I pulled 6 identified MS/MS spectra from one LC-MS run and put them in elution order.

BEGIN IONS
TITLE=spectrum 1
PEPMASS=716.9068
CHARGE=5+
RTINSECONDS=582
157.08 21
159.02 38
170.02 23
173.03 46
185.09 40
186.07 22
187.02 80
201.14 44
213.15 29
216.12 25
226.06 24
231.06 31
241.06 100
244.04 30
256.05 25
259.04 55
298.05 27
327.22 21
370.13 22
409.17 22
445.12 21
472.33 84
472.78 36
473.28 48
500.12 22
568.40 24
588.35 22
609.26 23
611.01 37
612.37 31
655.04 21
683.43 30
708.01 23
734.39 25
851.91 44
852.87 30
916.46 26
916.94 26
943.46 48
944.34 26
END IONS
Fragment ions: a2 at 173.03 | b2 at 201.14 | a5 at 445.12 | y8++ at 472.33 | y16+++ at 568.40 | y5 at 612.37 | y6 at 683.43 | y16++ at 851.91 | y17++ at 916.94 | y8 at 943.46 | y8 isotope at 944.34
First choice: AEQGSEEEGEGEEEEEEGGESKADDPYAHLSKK selected as M+1 [strong]
Intensity explained: 31%
Backbone bonds with an ion: 6 of 32
Protein: ATP-binding cassette sub-family F member 1 (ABCF1, Q8NE71)
Neutral mass: 3579.498 Da (M+1 peak)

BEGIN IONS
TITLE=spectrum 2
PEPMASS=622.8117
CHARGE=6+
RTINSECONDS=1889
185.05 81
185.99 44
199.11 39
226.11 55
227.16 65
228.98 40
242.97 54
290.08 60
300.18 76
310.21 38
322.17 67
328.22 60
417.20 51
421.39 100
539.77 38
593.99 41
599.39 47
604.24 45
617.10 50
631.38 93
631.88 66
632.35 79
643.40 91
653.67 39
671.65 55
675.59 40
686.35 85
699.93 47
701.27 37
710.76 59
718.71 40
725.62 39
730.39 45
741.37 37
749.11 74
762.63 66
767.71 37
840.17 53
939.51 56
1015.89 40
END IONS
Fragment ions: b3 at 228.98 | b4 at 328.22 | y3 at 417.20 | b7 at 617.10 | y5 at 643.40 | b8 at 730.39 | y8 at 939.51
First choice: GGNVFAALIQDQSEEEEEEEKHPPKPAKPEKNR selected as M+1 [strong]
Intensity explained: 18%
Backbone bonds with an ion: 7 of 32
Protein: ATP-binding cassette sub-family F member 1 (ABCF1, Q8NE71)
Neutral mass: 3730.827 Da (M+1 peak)

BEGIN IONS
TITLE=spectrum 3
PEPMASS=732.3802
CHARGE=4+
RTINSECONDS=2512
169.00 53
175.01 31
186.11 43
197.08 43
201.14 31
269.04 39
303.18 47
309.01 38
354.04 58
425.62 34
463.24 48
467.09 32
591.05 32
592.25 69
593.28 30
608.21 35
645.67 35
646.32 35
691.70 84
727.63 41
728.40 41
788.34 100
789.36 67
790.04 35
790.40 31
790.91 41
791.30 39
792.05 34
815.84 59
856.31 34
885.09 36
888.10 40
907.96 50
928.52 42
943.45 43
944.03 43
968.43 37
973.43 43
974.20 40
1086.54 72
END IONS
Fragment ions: y1 at 175.01 | b2 at 186.11 | y5 at 463.24 | y6 at 592.25 | y6 isotope at 593.28 | p-H2O++++ at 727.63 | y14++ at 728.40 | y8 at 788.34 | b16++ at 856.31 | y10 at 973.43 | y11 at 1086.54
First choice: QGANINEIRQMSGAQIKIANPVEGSSGR selected as M+1 [strong]
Intensity explained: 31%
Backbone bonds with an ion: 9 of 27
Protein: Poly(rC)-binding protein 1 (PCBP1, Q15365)
Neutral mass: 2925.492 Da (M+1 peak)

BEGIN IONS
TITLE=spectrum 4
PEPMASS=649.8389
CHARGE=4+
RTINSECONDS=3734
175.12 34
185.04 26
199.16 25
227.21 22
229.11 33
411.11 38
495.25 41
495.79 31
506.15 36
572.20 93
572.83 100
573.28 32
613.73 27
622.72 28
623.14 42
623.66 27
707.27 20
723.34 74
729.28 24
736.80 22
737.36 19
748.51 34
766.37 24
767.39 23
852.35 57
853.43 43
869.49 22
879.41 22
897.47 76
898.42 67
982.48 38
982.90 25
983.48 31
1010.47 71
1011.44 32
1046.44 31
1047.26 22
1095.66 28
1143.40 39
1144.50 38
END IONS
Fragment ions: y1 at 175.12 | y8++ at 495.25 | y10++ at 572.20 | y11-H2O++ at 613.73 | y11++ at 623.14 | y6 at 723.34 | y13++ at 736.80 | b7 at 766.37 | y7 at 852.35 | a8 at 869.49 | b8-H2O at 879.41 | b8 at 897.47 | b9 at 1010.47 | b9 isotope at 1011.44 | y9 at 1046.44 | y9 isotope at 1047.26 | a10 at 1095.66 | y10 at 1143.40
First choice: ENVRIPGMLIIDTPGHESFSNLR selected as M+1 [very strong]
Intensity explained: 50%
Backbone bonds with an ion: 11 of 22
Protein: Eukaryotic translation initiation factor 5B (EIF5B, O60841)
Neutral mass: 2595.326 Da (M+1 peak)

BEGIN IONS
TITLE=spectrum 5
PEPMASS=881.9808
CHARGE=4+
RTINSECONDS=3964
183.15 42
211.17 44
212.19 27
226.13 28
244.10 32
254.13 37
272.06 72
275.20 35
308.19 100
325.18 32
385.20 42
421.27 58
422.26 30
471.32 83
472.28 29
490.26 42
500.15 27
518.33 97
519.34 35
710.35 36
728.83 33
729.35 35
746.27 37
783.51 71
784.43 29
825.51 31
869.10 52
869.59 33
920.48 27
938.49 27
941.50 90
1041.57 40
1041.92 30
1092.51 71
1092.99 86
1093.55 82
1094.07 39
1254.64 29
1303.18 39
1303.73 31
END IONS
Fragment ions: y2 at 275.20 | b4-H2O at 385.20 | y4 at 471.32 | y4 isotope at 472.28 | b5 at 500.15 | b7 at 710.35 | y20+++ at 728.83 | y7 at 783.51 | y7 isotope at 784.43 | y24+++ at 869.10 | b9 or b18++ at 920.48 | y29+++ at 1041.57 | y20++ at 1092.99 | y11 or y23++ at 1254.64 | y24++ at 1303.18
First choice: TSTLPPLPLPPLLPGDDDMDSPKETLPSKPVKK selected as M+1 [strong]
Intensity explained: 36%
Backbone bonds with an ion: 8 of 32
Protein: Cyclin-dependent kinase 12 (CDK12, Q9NYV4)
Neutral mass: 3523.894 Da (M+1 peak)

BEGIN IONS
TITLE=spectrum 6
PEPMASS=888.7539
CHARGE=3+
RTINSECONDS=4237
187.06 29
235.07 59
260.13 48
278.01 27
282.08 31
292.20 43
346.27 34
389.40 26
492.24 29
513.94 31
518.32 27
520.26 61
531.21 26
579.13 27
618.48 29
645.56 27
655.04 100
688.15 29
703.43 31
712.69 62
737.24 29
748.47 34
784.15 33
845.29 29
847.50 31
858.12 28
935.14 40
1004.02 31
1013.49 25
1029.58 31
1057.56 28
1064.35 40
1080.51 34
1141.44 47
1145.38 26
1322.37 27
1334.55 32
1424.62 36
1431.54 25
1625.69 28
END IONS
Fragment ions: y3++ at 187.06 | y2 at 260.13 | b2 at 292.20 | y4 at 520.26 | b11++ at 655.04 | b6 at 688.15 | b12-H2O++ at 703.43 | b12++ at 712.69 | y14-H2O++ at 858.12 | y9 at 1141.44
First choice: KYSHGDKDFTEDVNC[Carbamidomethyl]AFEFLLK selected as M+1 [strong]
Intensity explained: 34%
Backbone bonds with an ion: 8 of 21
Protein: Mediator of RNA polymerase II transcription subunit 24 (MED24, O75448)
Neutral mass: 2663.240 Da (M+1 peak)

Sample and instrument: Sample origin: Homo sapiens. Experimental condition: strain: U2OS; material: cell lysate immunoprecipitate; treatment: untreated control; antibody: control IgG; extract: immunoprecipitation, on-bead digestion. Proteolysis was carried out with trypsin. Acquired on Orbitrap Fusion Lumos with HCD. Fragment masses are of low resolution, good to about 0.5 m/z.